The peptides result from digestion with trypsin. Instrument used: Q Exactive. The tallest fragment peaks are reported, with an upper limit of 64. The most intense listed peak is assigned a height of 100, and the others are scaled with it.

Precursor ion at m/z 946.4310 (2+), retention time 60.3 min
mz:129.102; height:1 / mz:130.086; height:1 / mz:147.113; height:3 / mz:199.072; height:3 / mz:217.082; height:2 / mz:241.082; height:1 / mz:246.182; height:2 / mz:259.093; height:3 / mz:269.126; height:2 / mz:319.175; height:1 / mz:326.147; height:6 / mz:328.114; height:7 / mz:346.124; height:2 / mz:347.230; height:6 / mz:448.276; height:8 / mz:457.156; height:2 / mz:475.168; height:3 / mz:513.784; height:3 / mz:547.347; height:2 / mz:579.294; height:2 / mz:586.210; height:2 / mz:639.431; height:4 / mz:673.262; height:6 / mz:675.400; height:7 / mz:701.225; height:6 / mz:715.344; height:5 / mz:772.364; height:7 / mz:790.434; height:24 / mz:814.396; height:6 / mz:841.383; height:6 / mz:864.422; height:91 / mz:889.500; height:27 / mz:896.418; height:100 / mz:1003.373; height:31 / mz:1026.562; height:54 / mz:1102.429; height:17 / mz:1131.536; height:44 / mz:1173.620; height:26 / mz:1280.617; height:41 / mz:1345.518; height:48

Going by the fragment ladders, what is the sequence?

Precursor m/z = 946.4310, charge = 2+, neutral mass = 1890.847 Da.

From the C-terminus, the y series, with water plus one proton (19.018) as its origin:
y1 147.113: +128.095 = K
y2 246.182: +99.069 = V
y3 347.230: +101.048 = T
y4 448.276: +101.046 = T
y5 547.347: +99.071 = V
y6 675.400: +128.053 = Q
y7 790.434: +115.034 = D
y8 889.500: +99.066 = V
y9 1026.562: +137.062 = H
y10 1173.620: +147.058 = F
What remains between the final y ion and the whole peptide (MH+)? 718.23 = a stretch that the mass alone does not identify

b ions in order from the N-terminus, measured from a proton (1.007):
b2 217.082: +216.075 = a gap that fits D + T, or E + S (order open)
b3 346.124: +129.042 = E
b4 475.168: +129.044 = E
b? 1003.373: +528.205 = a stretch that the mass alone does not identify
b? 1102.429: +99.056 = V
b? 1345.518: +243.089 = a gap that fits D + Q, or E + N, or G + W (order open)

Between the cleavages of b 475.168 and y 1173.620, by the precursor mass: 244.07 = a gap that fits D + E, or M(+15.99) + P (order open)

These steps get as far as {216.075}EE{244.07}FHVDQVTTVK, leaving the gaps open.

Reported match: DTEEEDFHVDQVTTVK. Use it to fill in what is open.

DT weighs 216.075, for the gap of 216.075.
ED weighs 244.070, for the gap of 244.07.
Whole peptide: calculated 1890.848 Da, measured 1890.847.

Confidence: 0.99
Fragment matches:
147.113,y(1)
246.182,y(2)
347.230,y(3)
448.276,y(4)
547.347,y(5)
675.400,y(6)
790.434,y(7)
889.500,y(8)
1026.562,y(9)
513.784,y(9)^2+
1173.620,y(10)
217.082,b(2)
346.124,b(3)
475.168,b(4)
1003.373,b(8)
1102.429,b(9)
1345.518,b(11)
673.262,b(11)^2+
129.102,y(1)-H2O
130.086,y(1)-NH3
199.072,b(2)-H2O
328.114,b(3)-H2O
457.156,b(4)-H2O
701.225,b(6)-H2O
241.082,int. EE-H2O
259.093,int. EE